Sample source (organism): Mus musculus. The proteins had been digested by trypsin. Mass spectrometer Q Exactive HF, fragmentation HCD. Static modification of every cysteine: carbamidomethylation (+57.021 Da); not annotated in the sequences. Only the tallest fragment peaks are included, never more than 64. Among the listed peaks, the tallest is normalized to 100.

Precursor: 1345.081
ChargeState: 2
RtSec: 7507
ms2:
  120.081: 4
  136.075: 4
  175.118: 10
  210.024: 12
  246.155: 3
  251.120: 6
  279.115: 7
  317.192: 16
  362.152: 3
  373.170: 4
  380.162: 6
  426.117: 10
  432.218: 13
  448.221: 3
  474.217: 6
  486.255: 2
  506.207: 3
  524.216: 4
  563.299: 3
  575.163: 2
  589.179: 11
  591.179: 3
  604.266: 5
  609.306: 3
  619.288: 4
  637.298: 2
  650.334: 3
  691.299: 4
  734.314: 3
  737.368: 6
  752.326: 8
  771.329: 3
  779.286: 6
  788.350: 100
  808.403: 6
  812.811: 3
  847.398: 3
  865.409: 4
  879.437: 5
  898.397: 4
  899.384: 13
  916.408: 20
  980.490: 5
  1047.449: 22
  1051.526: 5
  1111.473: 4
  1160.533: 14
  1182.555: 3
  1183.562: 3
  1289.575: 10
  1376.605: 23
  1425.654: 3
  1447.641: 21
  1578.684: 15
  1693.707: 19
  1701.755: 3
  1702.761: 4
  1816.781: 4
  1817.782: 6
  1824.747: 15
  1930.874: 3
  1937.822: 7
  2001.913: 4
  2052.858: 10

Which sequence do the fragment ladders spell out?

Charge 2+ and m/z 1345.081 put the neutral mass of the precursor at 2688.147 Da.

y series, read from the C-terminus, beginning at water plus a proton (19.018):
y1 175.118: +156.100 = R
y2 246.155: +71.037 = A
y3 317.192: +71.037 = A
y4 432.218: +115.026 = D
y6 604.266: +172.048 = a gap that could be D + G
y7 691.299: +87.033 = S
y8 788.350: +97.051 = P
y9 916.408: +128.058 = Q
y10 1047.449: +131.041 = M
y11 1160.533: +113.084 = L/I
y12 1289.575: +129.042 = E
y13 1376.605: +87.030 = S
y14 1447.641: +71.036 = A
y15 1578.684: +131.043 = M
y16 1693.707: +115.023 = D
y17 1824.747: +131.040 = M
y18 1937.822: +113.075 = L/I
y19 2052.858: +115.036 = D
From: last y ion; to: whole peptide (MH+); difference: 636.30 = a gap, not read here

b ladder as read from the N-terminus, with a proton (1.007) as the base:
b2 279.115: +278.108 = a gap that could be D + Y, or F + M
b3 380.162: +101.047 = T
b5 524.216: +144.054 = a gap that could be G + S
b6 637.298: +113.082 = L/I
b7 752.326: +115.028 = D
b8 865.409: +113.083 = L/I
b10 1111.473: +246.064 = a gap that could be D + M

That gives <gap 278.108>T<gap 144.054>LDLMDMASELMQPS<gap 172.048>DAAR; these steps do not settle the rest. L stands for leucine or isoleucine, which have the same mass.

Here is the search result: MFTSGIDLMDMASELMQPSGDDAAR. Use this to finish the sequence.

278.108 = MF (calculated 278.109)
144.054 = SG (calculated 144.053)
172.048 = GD (calculated 172.048)
The peptide's calculated mass is 2688.154 Da.

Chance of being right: 99%
Peaks accounted for:
120.081: imm F
175.118: y1
246.155: y2
251.120: a2
279.115: b2
317.192: y3
362.152: b3-H2O
373.170: SGID internal
380.162: b3
432.218: y4
506.207: b5-H2O
524.216: b5
604.266: y6
609.306: a6
619.288: b6-H2O
637.298: b6
691.299: y7
734.314: b7-H2O
752.326: b7
771.329: y8-NH3
788.350: y8
847.398: b8-H2O
865.409: b8
898.397: y9-H2O
899.384: y9-NH3
916.408: y9
1047.449: y10
1111.473: b10
1160.533: y11
1289.575: y12
1376.605: y13
1447.641: y14
1578.684: y15
1693.707: y16
1824.747: y17
1937.822: y18
2052.858: y19